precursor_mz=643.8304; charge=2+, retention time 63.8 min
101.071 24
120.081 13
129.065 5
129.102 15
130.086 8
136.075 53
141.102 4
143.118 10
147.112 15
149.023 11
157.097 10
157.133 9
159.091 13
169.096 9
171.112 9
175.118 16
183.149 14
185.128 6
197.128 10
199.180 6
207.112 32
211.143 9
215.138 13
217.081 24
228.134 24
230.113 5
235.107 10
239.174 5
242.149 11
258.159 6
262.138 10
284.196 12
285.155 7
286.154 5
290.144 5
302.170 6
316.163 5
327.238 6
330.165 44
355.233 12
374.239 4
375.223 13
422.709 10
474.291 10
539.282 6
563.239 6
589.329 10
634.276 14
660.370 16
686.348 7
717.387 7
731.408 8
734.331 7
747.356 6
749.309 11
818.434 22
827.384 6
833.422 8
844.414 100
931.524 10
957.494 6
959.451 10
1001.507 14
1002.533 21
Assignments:
- 175.118: y_1+ +R
- 290.144: y_2+ +D
- 563.239: y_5+ +SGE
- 634.276: y_6+ +A
- 747.356: y_7+ +I
- 844.414: y_8+ +P
- 422.709: y_8++
- 957.494: y_9+ +I
- 217.081: b_2+ +TD
- 330.165: b_3+ +I
- 827.384: y_8-NH3+
- 302.170: a_3+
Best match: TDIIPIASGEDR
Estimated confidence: firm
Alternative assignments: none found
Modified residues: none
Elemental formula: C54H91N15O21
Calculated mass: 1285.6514 Da
Mass error: -4.0 ppm
Matched intensity: 29%
Cleavages seen: 8 of 11
Protein: Ribosomal RNA-processing protein 15 (RRP15, Q06511)
Species: Saccharomyces cerevisiae
Order taken from the database: T1-D2, S8-E10
Probable co-eluting peptide: IGIALTQTNNIK (2+, m/z 643.38): y_1+ 147.112, b_2+ 171.112, b_3+ 284.196, b_4+ 355.233, y_3+ 374.239, y_5+ 589.329, y_6+ 717.387, y_7+ 818.434

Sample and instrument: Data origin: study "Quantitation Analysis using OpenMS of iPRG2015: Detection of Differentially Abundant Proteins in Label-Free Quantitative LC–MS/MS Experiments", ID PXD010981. Sampled organism(s): Saccharomyces cerevisiae. Experimental condition: strain: S288c (ATCC 204508); material: tryptic digest of whole cells with spiked-in protein digests; spike-in mixture: sample 1. Digestion was done with trypsin. Acquisition: HCD on Q Exactive.